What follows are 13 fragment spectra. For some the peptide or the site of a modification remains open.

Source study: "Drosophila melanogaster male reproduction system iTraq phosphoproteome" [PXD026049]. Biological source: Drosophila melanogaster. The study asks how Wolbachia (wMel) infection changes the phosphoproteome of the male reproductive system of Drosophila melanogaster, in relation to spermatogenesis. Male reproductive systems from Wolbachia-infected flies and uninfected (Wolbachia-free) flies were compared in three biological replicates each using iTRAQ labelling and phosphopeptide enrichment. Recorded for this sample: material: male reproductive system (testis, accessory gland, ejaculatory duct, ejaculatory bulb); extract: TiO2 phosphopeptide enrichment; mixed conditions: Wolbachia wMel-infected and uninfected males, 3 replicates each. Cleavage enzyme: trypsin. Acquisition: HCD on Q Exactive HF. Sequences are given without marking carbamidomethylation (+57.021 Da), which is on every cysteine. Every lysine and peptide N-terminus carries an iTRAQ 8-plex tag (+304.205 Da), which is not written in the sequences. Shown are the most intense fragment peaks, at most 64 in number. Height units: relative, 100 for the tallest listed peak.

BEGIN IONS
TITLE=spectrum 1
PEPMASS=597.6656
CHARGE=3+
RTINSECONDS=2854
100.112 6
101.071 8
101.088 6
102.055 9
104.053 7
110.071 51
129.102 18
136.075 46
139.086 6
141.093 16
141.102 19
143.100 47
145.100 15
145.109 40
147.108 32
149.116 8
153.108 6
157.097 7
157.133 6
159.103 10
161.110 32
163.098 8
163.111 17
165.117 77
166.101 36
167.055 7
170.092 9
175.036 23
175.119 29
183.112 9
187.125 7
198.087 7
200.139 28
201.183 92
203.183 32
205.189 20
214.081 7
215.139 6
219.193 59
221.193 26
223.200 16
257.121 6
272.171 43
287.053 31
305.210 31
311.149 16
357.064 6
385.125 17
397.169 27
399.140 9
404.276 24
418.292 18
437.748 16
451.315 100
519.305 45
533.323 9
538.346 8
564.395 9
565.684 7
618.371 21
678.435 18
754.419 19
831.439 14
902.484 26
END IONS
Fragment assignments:
451.315	y1
564.395	y2
678.435	y3
404.276	b1
519.305	b2
618.371	b3
831.439	b6-H3PO4
902.484	b7-H3PO4
305.210	whole tag
Possible sequences: {"VDVS[Phospho]GSAINIK": "55%", "VDVSGS[Phospho]AINIK": "40%"}
The doubt is over which residue is modified.

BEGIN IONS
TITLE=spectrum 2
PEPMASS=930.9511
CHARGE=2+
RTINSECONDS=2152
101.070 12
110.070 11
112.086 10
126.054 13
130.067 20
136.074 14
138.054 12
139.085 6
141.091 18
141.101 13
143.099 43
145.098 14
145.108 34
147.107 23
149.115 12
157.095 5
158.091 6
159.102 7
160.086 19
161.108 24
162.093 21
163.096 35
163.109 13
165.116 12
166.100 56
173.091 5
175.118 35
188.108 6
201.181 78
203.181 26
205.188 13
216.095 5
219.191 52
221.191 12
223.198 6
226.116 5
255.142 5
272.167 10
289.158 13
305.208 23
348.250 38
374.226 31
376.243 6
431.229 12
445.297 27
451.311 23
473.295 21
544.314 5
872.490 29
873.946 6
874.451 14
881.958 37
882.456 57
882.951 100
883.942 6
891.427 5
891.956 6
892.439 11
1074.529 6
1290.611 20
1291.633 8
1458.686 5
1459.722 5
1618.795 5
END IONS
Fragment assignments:
175.118	y1
289.158	y3
431.229	y5
544.314	y6
872.490	y10
1074.529	y12
1290.611	y14
158.091	y1-NH3
473.295	b2-H3PO4
891.427	b6-H3PO4
881.958	prec-H3PO4²⁺
112.086	imm. R-NH3
305.208	whole tag
882.456	prec-H3PO4²⁺ isotope
882.951	prec-H3PO4²⁺ 2nd isotope
Possible sequences: {"S[Phospho]VSESDGTAVIAAGGR": "90%"}

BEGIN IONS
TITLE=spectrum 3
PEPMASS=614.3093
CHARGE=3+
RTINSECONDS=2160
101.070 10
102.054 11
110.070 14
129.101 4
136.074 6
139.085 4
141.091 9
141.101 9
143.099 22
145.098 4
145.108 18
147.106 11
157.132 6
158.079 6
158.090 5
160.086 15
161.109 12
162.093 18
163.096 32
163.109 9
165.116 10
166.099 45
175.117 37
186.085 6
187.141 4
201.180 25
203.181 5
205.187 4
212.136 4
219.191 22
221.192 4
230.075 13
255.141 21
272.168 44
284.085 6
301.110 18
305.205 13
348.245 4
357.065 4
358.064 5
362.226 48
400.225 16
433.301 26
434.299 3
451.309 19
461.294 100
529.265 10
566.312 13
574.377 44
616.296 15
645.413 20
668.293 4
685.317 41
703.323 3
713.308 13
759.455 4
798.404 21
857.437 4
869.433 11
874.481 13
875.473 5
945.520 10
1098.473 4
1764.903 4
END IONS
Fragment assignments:
175.117	y1
272.168	y2
400.225	y3
529.265	y4
616.296	y5
362.226	b1
461.294	b2
574.377	b3
645.413	b4
759.455	b5
874.481	b6
945.520	b7
158.090	y1-NH3
255.141	y2-NH3
685.317	y6-H3PO4
798.404	y7-H3PO4
869.433	y8-H3PO4
433.301	a2
186.085	internal-AN
230.075	internal-ND
301.110	internal-AND
101.070	imm. Q
102.054	imm. E
305.205	whole tag
Possible sequences: {"GVIANDAIS[Phospho]SEQPR": "95%"}

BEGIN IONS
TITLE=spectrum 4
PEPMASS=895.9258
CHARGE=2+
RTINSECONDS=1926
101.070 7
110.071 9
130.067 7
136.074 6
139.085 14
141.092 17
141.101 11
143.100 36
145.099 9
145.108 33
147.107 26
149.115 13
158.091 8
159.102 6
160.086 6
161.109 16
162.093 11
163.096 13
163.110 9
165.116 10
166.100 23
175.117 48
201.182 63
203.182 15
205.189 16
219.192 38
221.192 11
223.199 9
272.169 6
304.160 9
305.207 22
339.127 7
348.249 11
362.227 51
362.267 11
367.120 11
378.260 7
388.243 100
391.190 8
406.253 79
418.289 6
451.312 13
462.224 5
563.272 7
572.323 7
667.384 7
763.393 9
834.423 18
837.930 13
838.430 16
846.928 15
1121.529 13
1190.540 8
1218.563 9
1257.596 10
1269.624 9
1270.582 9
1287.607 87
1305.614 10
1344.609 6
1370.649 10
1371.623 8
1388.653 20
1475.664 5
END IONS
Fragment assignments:
175.117	y1
304.160	y2
391.190	y3
462.224	y4
563.272	y5
763.393	y7
834.423	y8
1121.529	y11
406.253	b1
158.091	y1-NH3
1190.540	y12-H3PO4
1287.607	y13-H3PO4
572.323	b3-H3PO4
378.260	a1
846.928	prec-H3PO4²⁺
305.207	whole tag
Possible sequences: {"TPS[Phospho]GTEASLTASER": "90%", "T[Phospho]PSGTEASLTASER": "5%"}
The doubt is over which residue is modified.

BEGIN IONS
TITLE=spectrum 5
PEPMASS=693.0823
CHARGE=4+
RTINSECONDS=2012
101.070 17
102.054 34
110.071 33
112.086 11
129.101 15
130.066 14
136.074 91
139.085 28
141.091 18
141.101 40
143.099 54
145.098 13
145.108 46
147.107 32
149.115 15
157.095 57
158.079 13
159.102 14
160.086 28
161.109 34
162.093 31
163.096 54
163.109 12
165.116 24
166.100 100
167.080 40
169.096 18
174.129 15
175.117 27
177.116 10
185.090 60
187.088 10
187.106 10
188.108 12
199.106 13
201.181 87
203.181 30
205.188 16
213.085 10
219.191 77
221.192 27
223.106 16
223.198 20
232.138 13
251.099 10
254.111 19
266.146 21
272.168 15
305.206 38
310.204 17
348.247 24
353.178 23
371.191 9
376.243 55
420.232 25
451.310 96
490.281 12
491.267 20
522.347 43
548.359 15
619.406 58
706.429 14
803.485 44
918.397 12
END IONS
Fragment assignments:
451.310	y1
522.347	y2
619.406	y3
310.204	y3²⁺
706.429	y4
803.485	y5
376.243	b1
490.281	b2
918.397	b6-NH3
348.247	a1
353.178	internal-PSPA
101.070	imm. Q
102.054	imm. E
136.074	imm. Y
305.206	whole tag
Possible sequences: {"ANQDSDTESPSVSY[Phospho]TPSPAK": "30%", "ANQDS[Phospho]DTESPSVSYTPSPAK": "15%", "ANQDSDTES[Phospho]PSVSYTPSPAK": "15%", "ANQDSDT[Phospho]ESPSVSYTPSPAK": "10%"}
The doubt is over which residue is modified.

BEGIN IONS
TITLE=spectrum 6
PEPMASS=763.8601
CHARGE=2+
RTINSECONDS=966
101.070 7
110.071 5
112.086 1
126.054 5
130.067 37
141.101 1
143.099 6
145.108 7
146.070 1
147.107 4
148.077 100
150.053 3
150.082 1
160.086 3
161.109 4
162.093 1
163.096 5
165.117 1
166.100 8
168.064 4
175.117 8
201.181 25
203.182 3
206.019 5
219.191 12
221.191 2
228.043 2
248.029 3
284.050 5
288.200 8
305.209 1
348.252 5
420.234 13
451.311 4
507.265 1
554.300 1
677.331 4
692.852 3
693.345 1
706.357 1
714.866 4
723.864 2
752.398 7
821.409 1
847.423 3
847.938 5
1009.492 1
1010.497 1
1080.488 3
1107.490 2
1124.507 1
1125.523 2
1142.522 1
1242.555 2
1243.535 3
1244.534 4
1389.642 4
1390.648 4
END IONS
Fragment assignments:
175.117	y1
288.200	y2
554.300	y4
752.398	y6
1107.490	y9
420.234	b1
507.265	b2
821.409	y7-H3PO4
1009.492	y9-H3PO4
677.331	b4-H3PO4
714.866	prec-H3PO4²⁺
110.071	imm. H
112.086	imm. R-NH3
305.209	whole tag
1010.497	y9-H3PO4 isotope
Possible sequences: {"DSTS[Phospho]PTHELR": "90%", "DST[Phospho]SPTHELR": "10%"}
The doubt is over which residue is modified.

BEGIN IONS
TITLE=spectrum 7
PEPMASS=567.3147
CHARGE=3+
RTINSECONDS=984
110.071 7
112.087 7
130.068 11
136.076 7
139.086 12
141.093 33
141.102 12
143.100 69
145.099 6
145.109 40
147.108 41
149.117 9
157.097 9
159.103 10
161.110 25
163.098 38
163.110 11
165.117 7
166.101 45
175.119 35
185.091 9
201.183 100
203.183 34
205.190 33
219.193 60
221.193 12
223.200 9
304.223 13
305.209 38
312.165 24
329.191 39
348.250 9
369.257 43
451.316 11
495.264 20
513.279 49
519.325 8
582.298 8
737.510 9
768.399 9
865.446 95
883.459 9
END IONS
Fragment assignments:
175.119	y1
329.191	y3
513.279	y5
737.510	b1
369.257	b1²⁺
312.165	y3-NH3
495.264	y5-H2O
582.298	y6-H3PO4
768.399	y8-H3PO4
865.446	y9-H3PO4
112.087	imm. R-NH3
305.209	whole tag
Possible sequences: {"KPSVS[Phospho]PSPGR": "90%", "KPSVSPS[Phospho]PGR": "10%"}
The doubt is over which residue is modified.

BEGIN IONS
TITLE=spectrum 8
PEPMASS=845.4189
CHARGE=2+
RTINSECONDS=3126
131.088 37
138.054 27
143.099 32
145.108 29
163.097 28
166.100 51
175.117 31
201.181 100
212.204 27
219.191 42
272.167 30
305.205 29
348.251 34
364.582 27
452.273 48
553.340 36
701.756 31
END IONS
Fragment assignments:
175.117	y1
272.167	y2
553.340	y5
452.273	b1
Possible sequences: {"FVSSMNS[Phospho]PLAPR": "60%", "FVS[Phospho]SMNSPLAPR": "15%", "FVSS[Phospho]MNSPLAPR": "15%"}
The doubt is over which residue is modified.

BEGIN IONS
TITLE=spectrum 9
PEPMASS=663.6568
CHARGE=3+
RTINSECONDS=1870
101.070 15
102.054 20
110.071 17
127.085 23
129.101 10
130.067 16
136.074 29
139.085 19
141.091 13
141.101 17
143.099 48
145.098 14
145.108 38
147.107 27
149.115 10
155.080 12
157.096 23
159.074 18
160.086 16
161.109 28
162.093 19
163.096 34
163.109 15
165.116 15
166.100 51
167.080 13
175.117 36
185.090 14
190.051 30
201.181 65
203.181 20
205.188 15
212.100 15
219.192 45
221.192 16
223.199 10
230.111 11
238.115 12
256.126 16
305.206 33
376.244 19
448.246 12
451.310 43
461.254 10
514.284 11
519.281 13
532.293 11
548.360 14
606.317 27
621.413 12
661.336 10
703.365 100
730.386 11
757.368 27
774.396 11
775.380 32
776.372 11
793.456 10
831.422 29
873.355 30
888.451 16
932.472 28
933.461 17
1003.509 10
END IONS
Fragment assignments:
175.117	y1
448.246	y4
519.281	y5
606.317	y6
703.365	y7
774.396	y8
831.422	y9
932.472	y10
1003.509	y11
873.355	b5
757.368	y8-NH3
461.254	b2-H3PO4
532.293	b3-H3PO4
661.336	b4-H3PO4
775.380	b5-H3PO4
888.451	b6-H3PO4
212.100	internal-ATG-H2O
230.111	internal-ATG
238.115	internal-APS-H2O
256.126	internal-APS
102.054	imm. E
Possible sequences: {"SS[Phospho]AENLATGAPSAATTR": "65%", "S[Phospho]SAENLATGAPSAATTR": "30%"}
The doubt is over which residue is modified.

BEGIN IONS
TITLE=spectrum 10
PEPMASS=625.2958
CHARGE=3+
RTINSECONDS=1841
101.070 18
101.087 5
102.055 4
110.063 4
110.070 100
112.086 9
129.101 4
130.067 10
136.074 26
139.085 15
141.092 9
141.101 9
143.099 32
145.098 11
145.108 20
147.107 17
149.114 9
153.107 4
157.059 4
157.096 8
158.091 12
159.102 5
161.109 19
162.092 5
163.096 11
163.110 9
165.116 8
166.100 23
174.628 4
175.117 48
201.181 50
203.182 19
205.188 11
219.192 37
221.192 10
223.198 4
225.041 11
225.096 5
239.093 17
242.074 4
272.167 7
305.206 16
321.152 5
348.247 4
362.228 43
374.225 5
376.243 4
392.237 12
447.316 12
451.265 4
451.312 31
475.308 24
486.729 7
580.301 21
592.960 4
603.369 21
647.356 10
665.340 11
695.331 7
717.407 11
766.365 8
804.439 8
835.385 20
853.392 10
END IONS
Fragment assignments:
175.117	y1
451.265	y3
580.301	y4
695.331	y5
766.365	y6
362.228	b1
475.308	b2
603.369	b3
717.407	b4
804.439	b5
158.091	y1-NH3
321.152	y2-NH3
835.385	y7-H3PO4
486.729	y8-H3PO4²⁺
447.316	a2
101.070	imm. Q
102.055	imm. E
110.070	imm. H
112.086	imm. R-NH3
136.074	imm. Y
305.206	whole tag
Possible sequences: {"GLQNSHS[Phospho]ADELYR": "95%"}

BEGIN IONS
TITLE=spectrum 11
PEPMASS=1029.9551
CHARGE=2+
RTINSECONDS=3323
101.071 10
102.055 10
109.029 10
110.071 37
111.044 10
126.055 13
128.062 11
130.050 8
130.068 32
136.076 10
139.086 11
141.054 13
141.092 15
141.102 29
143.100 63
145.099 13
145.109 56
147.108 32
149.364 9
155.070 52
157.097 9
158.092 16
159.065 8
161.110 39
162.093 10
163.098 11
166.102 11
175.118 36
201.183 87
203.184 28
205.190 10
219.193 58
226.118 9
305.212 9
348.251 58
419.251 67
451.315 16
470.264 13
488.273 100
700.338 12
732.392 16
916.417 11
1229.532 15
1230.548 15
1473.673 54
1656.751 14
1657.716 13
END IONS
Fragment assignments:
175.118	y1
700.338	y6
916.417	y8
1229.532	y11
1473.673	y13
419.251	b1
1230.548	b8
158.092	y1-NH3
488.273	b2-H3PO4
732.392	b4-H3PO4
102.055	imm. E
305.212	whole tag
Possible sequences: {"NS[Phospho]PFPSESESSFFGR": "99%"}

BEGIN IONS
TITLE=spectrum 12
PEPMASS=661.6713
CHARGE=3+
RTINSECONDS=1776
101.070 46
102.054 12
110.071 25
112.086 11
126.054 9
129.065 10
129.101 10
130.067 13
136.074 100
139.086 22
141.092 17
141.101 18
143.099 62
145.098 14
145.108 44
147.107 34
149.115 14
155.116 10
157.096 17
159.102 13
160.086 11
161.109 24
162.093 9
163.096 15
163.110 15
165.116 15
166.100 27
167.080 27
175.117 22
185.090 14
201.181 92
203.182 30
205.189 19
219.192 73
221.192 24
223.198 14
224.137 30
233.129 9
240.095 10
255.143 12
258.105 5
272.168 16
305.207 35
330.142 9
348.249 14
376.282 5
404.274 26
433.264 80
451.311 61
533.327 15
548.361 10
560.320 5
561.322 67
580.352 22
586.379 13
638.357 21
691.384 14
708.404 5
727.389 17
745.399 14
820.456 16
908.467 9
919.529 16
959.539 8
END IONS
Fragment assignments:
451.311	y1
580.352	y2
708.404	y3
433.264	b1
561.322	b2
745.399	b4
908.467	b5
691.384	y3-NH3
727.389	b4-H2O
533.327	a2
101.070	imm. Q
102.054	imm. E
136.074	imm. Y
305.207	whole tag
Possible sequences: {"QQPSYS[Phospho]SLQEK": "55%", "QQPSYSS[Phospho]LQEK": "35%", "QQPSY[Phospho]SSLQEK": "5%"}
The doubt is over which residue is modified.

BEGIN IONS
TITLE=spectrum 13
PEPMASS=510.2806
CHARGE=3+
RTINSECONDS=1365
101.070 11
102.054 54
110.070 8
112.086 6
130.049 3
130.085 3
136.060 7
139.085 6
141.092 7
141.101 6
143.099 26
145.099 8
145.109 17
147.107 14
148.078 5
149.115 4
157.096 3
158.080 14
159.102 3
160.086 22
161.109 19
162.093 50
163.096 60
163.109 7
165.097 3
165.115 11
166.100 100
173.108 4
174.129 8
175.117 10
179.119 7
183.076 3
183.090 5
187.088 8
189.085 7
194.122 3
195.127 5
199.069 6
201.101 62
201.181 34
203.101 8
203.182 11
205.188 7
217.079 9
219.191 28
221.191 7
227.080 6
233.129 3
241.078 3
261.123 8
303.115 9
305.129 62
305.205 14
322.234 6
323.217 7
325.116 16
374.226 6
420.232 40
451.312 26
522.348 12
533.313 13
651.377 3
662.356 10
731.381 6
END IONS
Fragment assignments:
451.312	y1
522.348	y2
420.232	b1
533.313	b2
662.356	b3
731.381	b4-H2O
102.054	imm. E
Possible sequences: {"DLESEEAK": "90%"}